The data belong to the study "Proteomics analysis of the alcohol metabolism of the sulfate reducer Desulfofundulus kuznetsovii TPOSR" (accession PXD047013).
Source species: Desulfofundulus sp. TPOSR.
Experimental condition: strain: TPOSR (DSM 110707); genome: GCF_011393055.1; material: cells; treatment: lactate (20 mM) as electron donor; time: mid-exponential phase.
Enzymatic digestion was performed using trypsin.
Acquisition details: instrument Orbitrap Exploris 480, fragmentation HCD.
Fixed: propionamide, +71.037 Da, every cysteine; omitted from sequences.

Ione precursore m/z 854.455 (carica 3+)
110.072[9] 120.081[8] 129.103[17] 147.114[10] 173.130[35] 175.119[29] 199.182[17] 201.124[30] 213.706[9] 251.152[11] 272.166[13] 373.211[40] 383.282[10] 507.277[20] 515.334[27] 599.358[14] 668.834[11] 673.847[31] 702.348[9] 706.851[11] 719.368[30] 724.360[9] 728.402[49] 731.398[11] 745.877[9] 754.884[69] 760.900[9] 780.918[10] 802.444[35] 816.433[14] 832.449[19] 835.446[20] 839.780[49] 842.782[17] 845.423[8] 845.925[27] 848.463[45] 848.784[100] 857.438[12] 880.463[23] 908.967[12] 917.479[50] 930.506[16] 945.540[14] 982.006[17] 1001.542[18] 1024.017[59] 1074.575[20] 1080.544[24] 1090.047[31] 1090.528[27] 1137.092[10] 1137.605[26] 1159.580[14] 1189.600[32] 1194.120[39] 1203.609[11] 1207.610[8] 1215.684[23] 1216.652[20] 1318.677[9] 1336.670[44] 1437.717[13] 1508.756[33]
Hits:
1) IIRSEEERFGETLAQGTEILNR	confident, 99%
PTMs: none
Monoisotopic mass: 2560.3245 Da
Cleavages seen: 15 of 21
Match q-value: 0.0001
Measured neutral mass: 2560.343 Da
Peak annotations: 848.784 [prec-NH3+++], 1024.017 [b18++], 917.479 [y16++], 728.402 [b6], 848.463 [prec-H2O+++], 373.211 [y6++], 1194.120 [b21++], 802.444 [y7], 673.847 [b11++], 1090.047 [y19++], 175.119 [y1], 515.334 [y4], 1080.544 [b19++], 880.463 [b15++], 1215.684 [y11], 507.277 [b8++], 1001.542 [y9], 199.182 [a2], 982.006 [y17++], 930.506 [y8], 1159.580 [y20-NH3++], 816.433 [b14++], 599.358 [b5], 908.967 [b16++], 857.438 [b7], 780.918 [b13++], 383.282 [b3], 1137.092 [b20++], 724.360 [b12++], 120.081 [immonium F]